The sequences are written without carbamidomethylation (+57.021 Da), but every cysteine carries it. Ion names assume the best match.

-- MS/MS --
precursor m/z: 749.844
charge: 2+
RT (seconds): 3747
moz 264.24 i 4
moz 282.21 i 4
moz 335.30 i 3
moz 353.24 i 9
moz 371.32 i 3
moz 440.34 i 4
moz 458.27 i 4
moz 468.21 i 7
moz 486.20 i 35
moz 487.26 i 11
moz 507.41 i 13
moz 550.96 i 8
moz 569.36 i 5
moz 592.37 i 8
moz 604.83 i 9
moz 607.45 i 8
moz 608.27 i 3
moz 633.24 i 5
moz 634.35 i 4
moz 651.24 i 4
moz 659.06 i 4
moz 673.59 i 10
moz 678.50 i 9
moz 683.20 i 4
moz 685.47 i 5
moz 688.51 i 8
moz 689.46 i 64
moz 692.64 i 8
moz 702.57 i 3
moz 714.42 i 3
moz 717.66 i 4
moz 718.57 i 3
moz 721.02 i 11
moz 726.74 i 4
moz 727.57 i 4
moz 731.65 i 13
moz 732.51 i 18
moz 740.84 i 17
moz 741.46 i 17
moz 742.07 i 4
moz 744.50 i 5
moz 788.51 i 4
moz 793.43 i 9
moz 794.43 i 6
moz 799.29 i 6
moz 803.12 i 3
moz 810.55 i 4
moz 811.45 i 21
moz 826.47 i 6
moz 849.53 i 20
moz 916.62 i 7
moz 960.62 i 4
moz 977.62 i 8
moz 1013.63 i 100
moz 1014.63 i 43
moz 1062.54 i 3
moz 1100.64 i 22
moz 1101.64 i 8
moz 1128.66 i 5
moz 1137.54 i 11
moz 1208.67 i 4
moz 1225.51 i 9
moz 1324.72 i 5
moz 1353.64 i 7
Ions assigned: {"371.32": "a4", "458.27": "a5", "468.21": "b5-18", "486.20": "b5", "507.41": "y10^2", "550.96": "y11^2", "673.59": "y6", "678.50": "y14^2", "740.84": "precursor-18^2", "744.50": "y7", "826.47": "b9", "916.62": "y9", "1013.63": "y10", "1014.63": "y10 iso1", "1100.64": "y11", "1101.64": "y11 iso1", "1324.72": "b14"}
Proposed sequence: (fo)-DPSASPGDAGEQAIR
Confidence: 0.80
Also possible: none
Measured neutral mass: 1497.673 Da

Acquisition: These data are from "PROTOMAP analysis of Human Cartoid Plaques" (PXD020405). Sampled organism(s): Homo sapiens. Conditions of this sample: material: carotid atherosclerotic plaque tissue; clinical group: carotid atherosclerosis; method: SDS-PAGE in-gel tryptic digest, label-free LC-MS/MS; fraction: gel band 4. The digestion used trypsin. Fragmentation = CID. MS2 resolution: low (0.5 m/z tolerance).